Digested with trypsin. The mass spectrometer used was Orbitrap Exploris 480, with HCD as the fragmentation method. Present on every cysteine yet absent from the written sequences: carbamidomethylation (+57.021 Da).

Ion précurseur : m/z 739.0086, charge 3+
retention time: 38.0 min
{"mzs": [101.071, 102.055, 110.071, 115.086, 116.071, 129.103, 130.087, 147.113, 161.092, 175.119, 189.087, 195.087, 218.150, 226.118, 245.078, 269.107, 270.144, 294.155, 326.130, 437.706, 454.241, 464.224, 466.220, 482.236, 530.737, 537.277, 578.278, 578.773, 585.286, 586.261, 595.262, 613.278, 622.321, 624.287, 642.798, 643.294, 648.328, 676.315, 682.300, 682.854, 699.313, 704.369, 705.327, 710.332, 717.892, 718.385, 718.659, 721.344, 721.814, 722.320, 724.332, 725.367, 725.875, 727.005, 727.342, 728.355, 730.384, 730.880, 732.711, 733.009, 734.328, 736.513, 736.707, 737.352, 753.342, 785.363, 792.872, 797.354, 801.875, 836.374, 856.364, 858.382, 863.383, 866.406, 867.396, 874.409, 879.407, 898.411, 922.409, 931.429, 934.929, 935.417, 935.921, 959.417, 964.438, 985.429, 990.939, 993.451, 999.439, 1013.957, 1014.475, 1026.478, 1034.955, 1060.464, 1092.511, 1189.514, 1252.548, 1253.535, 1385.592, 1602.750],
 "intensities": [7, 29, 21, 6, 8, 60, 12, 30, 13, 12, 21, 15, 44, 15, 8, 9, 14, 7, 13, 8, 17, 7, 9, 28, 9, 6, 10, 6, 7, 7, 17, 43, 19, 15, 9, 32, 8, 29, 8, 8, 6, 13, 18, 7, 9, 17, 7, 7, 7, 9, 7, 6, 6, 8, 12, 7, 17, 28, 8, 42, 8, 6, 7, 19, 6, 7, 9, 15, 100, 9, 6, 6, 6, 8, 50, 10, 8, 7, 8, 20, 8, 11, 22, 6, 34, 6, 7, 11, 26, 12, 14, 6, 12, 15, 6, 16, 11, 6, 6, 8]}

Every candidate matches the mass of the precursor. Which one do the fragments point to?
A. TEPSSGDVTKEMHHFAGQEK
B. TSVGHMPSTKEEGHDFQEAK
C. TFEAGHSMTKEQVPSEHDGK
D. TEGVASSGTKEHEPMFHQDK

(B)

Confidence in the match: 0.99
Assigned peaks:
Q immonium 101.071
E immonium 102.055
H immonium 110.071
y_1-18 129.103
y_1-17 130.087
y_1 147.113
a_2 161.092
b_2 189.087
internal GH 195.087
y_2 218.150
internal HM 269.107
b_3-18 270.144
internal VGH 294.155
internal GHM 326.130
y_7^2 437.706
a_5 454.241
b_5-18 464.224
y_8^2 466.220
b_5 482.236
y_9^2 530.737
b_11^2 578.278
a_6 585.286
y_10-18^2 586.261
y_10^2 595.262
b_6 613.278
y_5 622.321
b_12^2 642.798
y_17^3 643.294
y_18^3 676.315
y_19^3 705.327
b_7 710.332
parent-18^3 733.009
y_6 737.352
y_13^2 753.342
y_14-18^2 792.872
b_8 797.354
y_14^2 801.875
y_15-18^2 858.382
y_15^2 867.396
y_7 874.409
b_9 898.411
y_8 931.429
y_16^2 935.921
y_17^2 964.438
b_18^2 999.439
b_19^2 1034.955
y_9 1060.464
y_10 1189.514
y_14 1602.750